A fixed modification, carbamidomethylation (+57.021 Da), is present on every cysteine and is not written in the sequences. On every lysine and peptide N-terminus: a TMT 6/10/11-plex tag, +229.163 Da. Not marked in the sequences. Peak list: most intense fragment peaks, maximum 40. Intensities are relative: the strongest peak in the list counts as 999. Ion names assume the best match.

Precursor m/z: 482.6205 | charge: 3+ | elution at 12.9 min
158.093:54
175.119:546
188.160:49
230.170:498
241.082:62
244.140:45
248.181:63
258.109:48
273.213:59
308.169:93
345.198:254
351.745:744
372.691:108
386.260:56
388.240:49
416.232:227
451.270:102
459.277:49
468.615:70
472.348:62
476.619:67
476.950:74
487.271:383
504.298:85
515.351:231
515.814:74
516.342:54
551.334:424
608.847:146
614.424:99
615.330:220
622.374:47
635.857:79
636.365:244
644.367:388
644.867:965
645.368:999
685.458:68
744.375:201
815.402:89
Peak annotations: 175.12 y1, 351.75 y4^2, 515.81 y7^2, 551.33 y8^2, 345.20 b1, 416.23 b2, 487.27 b3, 615.33 b4, 744.38 b5, 815.40 b6, 636.37 b8^2, 158.09 y1-17, 515.35 y2-17, 614.42 y3-17, 685.46 y4-17, 388.24 a2, 459.28 a3, 476.62 precursor-18^3, 476.95 precursor-17^3, 258.11 internal-QE, 230.17 whole tag
Assignment: DAAQEAVKR (confident)
Molecular formula: C56[13C]8H110N16[15N]2O19
Monoisotopic mass: 1444.8404 Da
Error: -0.5 ppm
Intensity explained: 57%
Bonds covered: 7 of 8
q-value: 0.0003
Order not fixed by the main ion series: V7-K8

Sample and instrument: The sample derives from Arabidopsis thaliana. Sample details: material: seedling. The proteins underwent trypsin digestion. Instrument: Q Exactive; fragmentation: HCD.